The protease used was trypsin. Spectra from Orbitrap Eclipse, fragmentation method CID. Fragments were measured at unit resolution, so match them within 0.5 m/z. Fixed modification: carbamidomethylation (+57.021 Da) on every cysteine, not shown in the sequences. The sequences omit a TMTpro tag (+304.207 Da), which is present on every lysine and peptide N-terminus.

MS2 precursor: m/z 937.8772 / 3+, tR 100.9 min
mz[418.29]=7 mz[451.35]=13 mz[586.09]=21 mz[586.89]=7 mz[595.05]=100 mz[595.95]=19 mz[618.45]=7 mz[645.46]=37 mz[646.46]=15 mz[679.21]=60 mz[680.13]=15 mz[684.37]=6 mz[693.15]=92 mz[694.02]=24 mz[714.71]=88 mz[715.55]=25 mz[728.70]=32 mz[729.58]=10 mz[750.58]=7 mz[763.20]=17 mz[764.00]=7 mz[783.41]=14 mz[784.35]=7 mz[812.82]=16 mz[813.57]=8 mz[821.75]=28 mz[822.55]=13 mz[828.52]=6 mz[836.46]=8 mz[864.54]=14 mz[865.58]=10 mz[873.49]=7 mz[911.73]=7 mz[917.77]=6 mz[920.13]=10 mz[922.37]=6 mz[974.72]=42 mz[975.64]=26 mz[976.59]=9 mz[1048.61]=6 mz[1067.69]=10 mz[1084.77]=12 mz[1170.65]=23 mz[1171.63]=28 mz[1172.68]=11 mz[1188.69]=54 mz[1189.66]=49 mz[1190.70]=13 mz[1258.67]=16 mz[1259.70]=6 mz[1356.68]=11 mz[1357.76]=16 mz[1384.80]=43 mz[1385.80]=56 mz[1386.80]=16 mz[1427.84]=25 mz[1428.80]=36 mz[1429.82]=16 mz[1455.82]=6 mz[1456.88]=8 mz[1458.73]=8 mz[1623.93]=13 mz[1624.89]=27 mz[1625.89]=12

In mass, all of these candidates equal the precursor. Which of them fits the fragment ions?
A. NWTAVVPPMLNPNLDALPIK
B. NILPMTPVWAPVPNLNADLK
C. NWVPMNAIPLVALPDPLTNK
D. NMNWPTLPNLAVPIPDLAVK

NILPMTPVWAPVPNLNADLK, labeled B. Tally of matched b and y ions: 4 for A, 18 for B, 1 for C and 3 for D.

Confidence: 99%
Fragment assignments:
ion	m/z
y1+	451.35
y8++	595.05
b3+	645.46
b3+ isotope	646.46
y10++	693.15
b10++	714.71
y11++	728.70
y4+	750.58
b11++	763.20
y12++	821.75
y5+	864.54
y5+ isotope	865.58
b5+	873.49
b15++	974.72
b8+	1170.65
y8-NH3+	1171.63
y8-NH3+ isotope	1172.68
y8+	1188.69
y8+ isotope	1189.66
b9+	1356.68
y10+	1384.80
b10+	1427.84
y11+	1455.82
b12+	1623.93
y12-NH3+	1624.89
y12-NH3+ isotope	1625.89